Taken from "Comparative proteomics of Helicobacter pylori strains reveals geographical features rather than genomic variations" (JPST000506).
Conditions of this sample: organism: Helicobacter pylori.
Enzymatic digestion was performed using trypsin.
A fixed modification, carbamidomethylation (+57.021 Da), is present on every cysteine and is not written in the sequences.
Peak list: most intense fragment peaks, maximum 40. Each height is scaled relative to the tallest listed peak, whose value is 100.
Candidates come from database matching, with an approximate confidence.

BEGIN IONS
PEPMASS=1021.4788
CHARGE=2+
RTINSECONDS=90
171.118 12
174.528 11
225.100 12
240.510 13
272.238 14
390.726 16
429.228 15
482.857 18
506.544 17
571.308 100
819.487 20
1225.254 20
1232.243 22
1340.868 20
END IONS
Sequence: HSSEDQENNLFVAPPTEK
Confidence in the match: 0.60
Runners-up: none found
Marked peaks: {"b2": 225.100, "y5": 571.308}